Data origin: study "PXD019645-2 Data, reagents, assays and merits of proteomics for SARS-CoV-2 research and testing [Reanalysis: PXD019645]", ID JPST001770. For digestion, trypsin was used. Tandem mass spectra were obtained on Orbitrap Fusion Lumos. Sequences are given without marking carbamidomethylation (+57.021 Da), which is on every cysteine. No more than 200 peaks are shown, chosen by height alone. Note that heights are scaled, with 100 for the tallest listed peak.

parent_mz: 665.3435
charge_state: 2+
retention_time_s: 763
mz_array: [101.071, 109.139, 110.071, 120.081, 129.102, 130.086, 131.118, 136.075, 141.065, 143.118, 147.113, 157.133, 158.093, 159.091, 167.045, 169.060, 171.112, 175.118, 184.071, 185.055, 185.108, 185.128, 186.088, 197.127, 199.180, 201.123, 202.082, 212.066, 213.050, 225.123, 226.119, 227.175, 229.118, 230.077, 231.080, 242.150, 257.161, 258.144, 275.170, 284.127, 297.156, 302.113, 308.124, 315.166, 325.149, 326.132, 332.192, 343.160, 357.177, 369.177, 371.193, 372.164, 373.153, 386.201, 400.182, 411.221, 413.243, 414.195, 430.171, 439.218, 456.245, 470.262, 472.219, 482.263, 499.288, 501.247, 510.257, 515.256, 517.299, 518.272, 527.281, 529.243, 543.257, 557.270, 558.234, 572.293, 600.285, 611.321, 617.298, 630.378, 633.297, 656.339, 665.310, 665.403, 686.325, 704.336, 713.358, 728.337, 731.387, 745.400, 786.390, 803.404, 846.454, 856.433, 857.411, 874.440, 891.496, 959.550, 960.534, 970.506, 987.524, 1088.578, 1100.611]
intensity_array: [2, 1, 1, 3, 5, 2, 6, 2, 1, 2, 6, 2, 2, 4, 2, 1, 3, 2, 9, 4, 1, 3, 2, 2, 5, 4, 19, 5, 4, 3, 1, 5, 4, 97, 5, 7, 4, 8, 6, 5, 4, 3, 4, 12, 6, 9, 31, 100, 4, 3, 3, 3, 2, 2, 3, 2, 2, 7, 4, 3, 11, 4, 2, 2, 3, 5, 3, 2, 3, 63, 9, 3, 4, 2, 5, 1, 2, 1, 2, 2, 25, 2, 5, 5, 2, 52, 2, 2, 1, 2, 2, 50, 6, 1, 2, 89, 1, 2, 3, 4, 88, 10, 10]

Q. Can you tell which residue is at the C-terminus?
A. K (lysine).

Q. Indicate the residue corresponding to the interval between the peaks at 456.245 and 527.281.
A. Taking the difference yields 71.036, in agreement with alanine (A), residue mass 71.037.

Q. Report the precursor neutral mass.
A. Mass (neutral) 1328.672 Da, computed as (m/z − 1.00728) × 2.

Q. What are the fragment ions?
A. 101.071 [Imm-Q], 129.102 [y1-H2O], 130.086 [y1-NH3], 143.118 [internal AV-CO], 147.113 [y1], 157.133 [internal LA-CO], 158.093 [internal GQ-CO], 159.091 [Imm-W], 171.112 [internal AV], 185.128 [internal LA], 186.088 [internal GQ], 199.180 [internal IL-CO], 201.123 [internal DI-CO], 202.082 [a2], 212.066 [b2-H2O], 213.050 [b2-NH3], 227.175 [internal IL], 229.118 [internal DI], 230.077 [b2], 231.080 [b2 M+1], 242.150 [internal AVA], 257.161 [y2-H2O], 258.144 [y2-NH3], 275.170 [y2], 302.113 [internal DW], 315.166 [a3], 325.149 [b3-H2O], 326.132 [b3-NH3], 332.192 [y3], 343.160 [b3], 357.177 [internal AVAD], 372.164 [internal WGQ], 373.153 [internal ADW], 430.171 [internal ADWG], 439.218 [b4-NH3], 456.245 [b4], 472.219 [internal VADW], 499.288 [a5], 501.247 [y4-NH3], 510.257 [b5-NH3], 518.272 [y4], 527.281 [b5], 633.297 [y5], 656.339 [p-H2O^2], 686.325 [y6-H2O], 704.336 [y6], 803.404 [y7], 856.433 [y8-H2O], 857.411 [y8-NH3], 874.440 [y8], 970.506 [y9-NH3], 987.524 [y9], 1100.611 [y10]

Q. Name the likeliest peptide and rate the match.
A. {"NDILAVADWGQK": 0.99}